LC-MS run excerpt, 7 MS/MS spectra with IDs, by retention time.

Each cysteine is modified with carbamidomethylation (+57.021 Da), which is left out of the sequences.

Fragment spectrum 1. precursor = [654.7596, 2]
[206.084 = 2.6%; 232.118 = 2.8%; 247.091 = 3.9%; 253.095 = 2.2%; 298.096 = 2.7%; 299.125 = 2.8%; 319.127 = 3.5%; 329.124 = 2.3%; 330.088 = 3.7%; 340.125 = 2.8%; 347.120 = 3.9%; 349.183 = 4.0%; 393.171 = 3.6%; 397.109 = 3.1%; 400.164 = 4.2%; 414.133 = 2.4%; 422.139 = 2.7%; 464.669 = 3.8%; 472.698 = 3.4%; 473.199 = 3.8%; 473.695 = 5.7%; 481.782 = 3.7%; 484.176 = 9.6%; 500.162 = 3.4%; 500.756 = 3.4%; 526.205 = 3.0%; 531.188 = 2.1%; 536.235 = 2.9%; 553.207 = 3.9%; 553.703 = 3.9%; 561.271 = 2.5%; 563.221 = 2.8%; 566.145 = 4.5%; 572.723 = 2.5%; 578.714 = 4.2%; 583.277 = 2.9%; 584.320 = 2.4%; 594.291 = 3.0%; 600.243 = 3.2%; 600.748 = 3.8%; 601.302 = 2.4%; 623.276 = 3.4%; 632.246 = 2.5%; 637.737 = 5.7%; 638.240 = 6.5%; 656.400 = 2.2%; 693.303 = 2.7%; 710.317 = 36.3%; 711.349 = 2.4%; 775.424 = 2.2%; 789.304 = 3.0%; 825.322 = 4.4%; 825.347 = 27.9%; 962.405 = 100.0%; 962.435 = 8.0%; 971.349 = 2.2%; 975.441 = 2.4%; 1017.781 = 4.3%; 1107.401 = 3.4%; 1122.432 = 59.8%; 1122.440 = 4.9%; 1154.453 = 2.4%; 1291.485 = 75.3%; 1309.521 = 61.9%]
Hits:
- WCHDSGNNYR (0.99)
Mods: only the fixed ones; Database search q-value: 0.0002
Matched peaks: 319.127 a2, 340.125 internal HDS, 347.120 b2, 472.698 y8-H2O 2+, 473.199 y8-NH3 2+, 484.176 b3, 553.207 y9-NH3 2+, 693.303 y6-NH3, 710.317 y6, 825.347 y7, 962.405 y8, 971.349 b8, 1122.440 y9

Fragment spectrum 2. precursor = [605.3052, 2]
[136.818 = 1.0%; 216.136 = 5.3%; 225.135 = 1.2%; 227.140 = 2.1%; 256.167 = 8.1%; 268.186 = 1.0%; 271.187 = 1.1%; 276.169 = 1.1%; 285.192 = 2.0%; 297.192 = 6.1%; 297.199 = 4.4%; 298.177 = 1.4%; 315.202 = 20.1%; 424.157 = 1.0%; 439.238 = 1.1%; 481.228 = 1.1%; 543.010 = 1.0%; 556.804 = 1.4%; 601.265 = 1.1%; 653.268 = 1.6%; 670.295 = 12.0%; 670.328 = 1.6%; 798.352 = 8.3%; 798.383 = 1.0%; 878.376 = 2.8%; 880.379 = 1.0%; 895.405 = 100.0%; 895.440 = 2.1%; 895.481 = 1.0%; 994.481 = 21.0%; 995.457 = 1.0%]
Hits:
- SKVPQACYTR (0.99)
Mods: only the fixed ones; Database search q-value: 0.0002
Matched peaks: 216.136 b2, 276.169 y2, 297.192 b3-H2O, 298.177 b3-NH3, 315.202 b3, 439.238 y3, 653.268 y5-NH3, 670.295 y5, 798.352 y6, 878.376 y7-NH3, 895.405 y7, 994.481 y8

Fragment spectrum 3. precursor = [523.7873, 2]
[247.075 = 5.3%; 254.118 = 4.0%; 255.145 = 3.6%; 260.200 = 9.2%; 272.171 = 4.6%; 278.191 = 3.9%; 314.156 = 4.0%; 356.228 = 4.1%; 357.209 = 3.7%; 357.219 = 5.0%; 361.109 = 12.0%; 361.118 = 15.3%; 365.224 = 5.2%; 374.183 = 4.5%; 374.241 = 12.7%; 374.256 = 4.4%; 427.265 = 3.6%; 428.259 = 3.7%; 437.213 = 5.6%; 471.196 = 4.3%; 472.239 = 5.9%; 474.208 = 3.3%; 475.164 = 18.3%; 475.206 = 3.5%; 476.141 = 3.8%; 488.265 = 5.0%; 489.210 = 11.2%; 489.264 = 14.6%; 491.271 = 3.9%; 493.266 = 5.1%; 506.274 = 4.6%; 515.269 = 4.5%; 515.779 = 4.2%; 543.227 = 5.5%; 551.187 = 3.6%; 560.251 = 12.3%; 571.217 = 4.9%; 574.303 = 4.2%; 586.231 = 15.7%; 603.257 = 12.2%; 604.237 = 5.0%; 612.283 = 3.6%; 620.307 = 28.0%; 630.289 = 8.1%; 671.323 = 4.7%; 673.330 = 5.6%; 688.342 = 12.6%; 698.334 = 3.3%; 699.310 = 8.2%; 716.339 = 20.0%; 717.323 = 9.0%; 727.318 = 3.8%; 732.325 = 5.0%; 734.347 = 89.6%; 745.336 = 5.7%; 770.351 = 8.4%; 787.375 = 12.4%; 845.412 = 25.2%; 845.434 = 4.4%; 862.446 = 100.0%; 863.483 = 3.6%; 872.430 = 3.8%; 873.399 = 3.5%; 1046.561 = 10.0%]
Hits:
- AIKNMDNIK (0.98)
Mods: none; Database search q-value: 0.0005
Matched peaks: 247.075 internal MD, 260.200 y2, 356.228 y3-H2O, 357.209 y3-NH3, 361.118 internal NMD, 374.183 internal KNM, 374.241 y3, 427.265 b4, 472.239 y4-NH3, 488.265 y8 2+, 489.210 internal KNMD, 489.264 y4, 515.269 parent-NH3 2+, 620.307 y5, 673.330 b6, 716.339 y6-H2O, 717.323 y6-NH3, 734.347 y6, 770.351 b7-NH3, 787.375 b7, 845.412 y7-NH3, 862.446 y7, 1046.561 parent

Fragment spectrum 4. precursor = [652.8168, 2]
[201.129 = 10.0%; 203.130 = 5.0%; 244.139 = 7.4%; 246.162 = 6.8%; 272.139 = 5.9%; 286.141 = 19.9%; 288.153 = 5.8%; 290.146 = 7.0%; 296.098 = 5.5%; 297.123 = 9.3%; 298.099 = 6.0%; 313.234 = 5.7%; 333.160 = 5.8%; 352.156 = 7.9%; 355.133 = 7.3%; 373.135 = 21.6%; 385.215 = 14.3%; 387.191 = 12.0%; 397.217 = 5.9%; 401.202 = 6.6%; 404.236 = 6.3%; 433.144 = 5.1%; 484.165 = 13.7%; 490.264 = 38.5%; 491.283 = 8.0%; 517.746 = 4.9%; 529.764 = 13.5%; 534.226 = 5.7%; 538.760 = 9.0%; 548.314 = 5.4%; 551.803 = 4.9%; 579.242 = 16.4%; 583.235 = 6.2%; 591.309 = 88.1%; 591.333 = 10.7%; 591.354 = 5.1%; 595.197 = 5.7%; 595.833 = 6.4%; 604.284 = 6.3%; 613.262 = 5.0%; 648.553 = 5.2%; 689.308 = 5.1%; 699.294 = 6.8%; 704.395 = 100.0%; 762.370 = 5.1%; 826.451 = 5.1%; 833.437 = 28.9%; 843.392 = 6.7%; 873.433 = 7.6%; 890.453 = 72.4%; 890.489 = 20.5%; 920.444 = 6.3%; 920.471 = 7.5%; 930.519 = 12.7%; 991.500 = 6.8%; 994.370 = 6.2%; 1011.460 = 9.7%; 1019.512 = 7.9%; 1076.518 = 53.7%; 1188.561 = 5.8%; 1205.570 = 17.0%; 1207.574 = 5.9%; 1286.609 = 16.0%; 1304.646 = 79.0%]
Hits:
- VEGEGELTSIDR (0.99)
Mods: none; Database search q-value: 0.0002
Matched peaks: 272.139 y2-H2O, 286.141 b3, 290.146 y2, 373.135 internal EGEG, 385.215 y3-H2O, 401.202 internal GELT, 490.264 y4, 529.764 y10-H2O 2+, 538.760 y10 2+, 583.235 b6-H2O, 591.309 y5, 704.395 y6, 833.437 y7, 873.433 y8-NH3, 890.453 y8, 1019.512 y9, 1076.518 y10, 1205.570 y11

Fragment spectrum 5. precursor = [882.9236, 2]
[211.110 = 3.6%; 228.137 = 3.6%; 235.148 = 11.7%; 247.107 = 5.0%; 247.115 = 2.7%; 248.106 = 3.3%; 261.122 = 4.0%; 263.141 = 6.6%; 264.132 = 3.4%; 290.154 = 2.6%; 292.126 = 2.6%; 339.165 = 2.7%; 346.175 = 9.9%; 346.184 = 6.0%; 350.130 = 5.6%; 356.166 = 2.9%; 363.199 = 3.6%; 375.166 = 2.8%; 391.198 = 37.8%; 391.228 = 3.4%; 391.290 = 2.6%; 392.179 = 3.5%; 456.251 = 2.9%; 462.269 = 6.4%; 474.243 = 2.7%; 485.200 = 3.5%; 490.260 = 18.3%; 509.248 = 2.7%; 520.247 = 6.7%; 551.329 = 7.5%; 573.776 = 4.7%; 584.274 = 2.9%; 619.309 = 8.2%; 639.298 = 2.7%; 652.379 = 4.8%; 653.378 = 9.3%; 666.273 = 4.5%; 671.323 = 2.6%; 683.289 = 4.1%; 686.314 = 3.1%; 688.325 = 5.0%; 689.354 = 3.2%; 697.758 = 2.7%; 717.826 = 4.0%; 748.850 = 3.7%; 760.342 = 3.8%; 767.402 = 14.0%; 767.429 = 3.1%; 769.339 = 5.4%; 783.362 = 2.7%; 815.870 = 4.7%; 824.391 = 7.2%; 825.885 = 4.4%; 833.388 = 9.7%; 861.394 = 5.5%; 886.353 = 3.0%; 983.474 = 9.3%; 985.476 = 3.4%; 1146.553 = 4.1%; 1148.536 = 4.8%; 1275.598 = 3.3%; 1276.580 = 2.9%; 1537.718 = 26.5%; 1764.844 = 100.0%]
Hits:
- VQYVEYTDDTFTKR (0.99)
Mods: none; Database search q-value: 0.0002
Matched peaks: 211.110 b2-NH3, 228.137 b2, 363.199 a3, 391.198 b3, 392.179 internal YVE, 462.269 a4, 490.260 b4, 551.329 y4, 573.776 y9 2+, 619.309 b5, 652.379 y5, 760.342 y12-H2O 2+, 767.402 y6, 824.391 y13-H2O 2+, 833.388 y13 2+, 983.474 y8, 1146.553 y9, 1275.598 y10, 1537.718 y12, 1764.844 parent

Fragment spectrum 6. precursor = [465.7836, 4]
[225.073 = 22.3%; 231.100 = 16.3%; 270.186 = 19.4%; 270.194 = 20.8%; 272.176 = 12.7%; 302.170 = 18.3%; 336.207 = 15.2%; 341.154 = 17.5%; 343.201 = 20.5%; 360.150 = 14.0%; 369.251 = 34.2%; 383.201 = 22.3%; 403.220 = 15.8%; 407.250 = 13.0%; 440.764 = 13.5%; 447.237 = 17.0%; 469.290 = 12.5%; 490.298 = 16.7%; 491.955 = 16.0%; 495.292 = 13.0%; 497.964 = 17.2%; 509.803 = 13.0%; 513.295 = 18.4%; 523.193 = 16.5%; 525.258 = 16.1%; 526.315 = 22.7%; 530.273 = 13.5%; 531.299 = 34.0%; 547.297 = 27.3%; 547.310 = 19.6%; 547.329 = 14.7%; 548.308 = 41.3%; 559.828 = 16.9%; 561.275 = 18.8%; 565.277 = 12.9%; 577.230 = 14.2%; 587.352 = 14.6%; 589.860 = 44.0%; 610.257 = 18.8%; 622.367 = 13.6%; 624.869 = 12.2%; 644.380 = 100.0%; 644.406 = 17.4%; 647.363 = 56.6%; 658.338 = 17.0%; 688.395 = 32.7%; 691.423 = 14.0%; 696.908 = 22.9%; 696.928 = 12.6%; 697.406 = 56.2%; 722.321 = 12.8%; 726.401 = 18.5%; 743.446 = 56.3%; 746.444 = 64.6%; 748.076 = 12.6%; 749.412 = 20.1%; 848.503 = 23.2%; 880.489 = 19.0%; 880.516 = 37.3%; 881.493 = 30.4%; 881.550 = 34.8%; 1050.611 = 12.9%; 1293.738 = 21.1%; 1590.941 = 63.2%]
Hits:
- VGLVVVDKAVHVLNKNR (0.99)
Mods: none; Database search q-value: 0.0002
Matched peaks: 270.186 b3, 343.201 internal VDK, 369.251 b4, 440.764 y7 2+, 490.298 y8 2+, 497.964 y13 3+, 531.299 y4, 589.860 y10 2+, 644.380 y5, 647.363 y11 2+, 688.395 y12-NH3 2+, 696.908 y12 2+, 743.446 y6, 746.444 y13 2+, 880.516 y7, 881.550 b9, 1050.611 y9, 1293.738 y11, 1590.941 y14

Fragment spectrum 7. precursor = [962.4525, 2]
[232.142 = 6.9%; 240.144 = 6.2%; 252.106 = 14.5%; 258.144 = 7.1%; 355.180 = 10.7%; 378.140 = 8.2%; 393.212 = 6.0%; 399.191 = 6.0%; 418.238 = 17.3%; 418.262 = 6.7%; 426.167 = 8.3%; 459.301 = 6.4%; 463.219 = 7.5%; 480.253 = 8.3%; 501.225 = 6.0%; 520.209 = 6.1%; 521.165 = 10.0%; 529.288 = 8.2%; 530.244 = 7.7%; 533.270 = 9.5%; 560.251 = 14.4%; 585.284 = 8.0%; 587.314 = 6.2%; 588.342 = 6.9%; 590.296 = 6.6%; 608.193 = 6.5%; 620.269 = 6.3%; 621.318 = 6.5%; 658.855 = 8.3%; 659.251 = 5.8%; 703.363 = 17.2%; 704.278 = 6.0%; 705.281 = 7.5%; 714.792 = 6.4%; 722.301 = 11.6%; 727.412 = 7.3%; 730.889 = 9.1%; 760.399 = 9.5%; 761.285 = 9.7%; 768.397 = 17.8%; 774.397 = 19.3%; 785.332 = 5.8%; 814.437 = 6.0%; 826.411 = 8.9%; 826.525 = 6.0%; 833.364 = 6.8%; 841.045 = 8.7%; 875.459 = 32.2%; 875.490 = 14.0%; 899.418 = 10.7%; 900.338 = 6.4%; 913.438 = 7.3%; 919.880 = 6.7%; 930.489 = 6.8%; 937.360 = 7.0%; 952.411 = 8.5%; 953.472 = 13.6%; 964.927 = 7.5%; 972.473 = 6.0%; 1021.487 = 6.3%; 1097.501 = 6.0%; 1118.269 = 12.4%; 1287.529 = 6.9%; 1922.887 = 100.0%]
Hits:
- ACSDSSLSQITAGLDSVGR (0.90)
Mods: only the fixed ones; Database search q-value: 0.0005
Matched peaks: 232.142 y2, 418.238 y4, 521.165 b5, 533.270 y5, 608.193 b6, 658.855 y13 2+, 703.363 y7, 774.397 y8, 875.459 y9

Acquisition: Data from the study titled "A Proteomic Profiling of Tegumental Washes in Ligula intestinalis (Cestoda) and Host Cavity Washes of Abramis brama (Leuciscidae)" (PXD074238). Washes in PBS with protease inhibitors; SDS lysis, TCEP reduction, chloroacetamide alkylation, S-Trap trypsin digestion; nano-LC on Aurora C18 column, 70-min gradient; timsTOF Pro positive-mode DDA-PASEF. Recorded for this sample: extract: PBS wash with protease inhibitors. The protein sample was treated with trypsin for digestion. Measured on timsTOF Pro.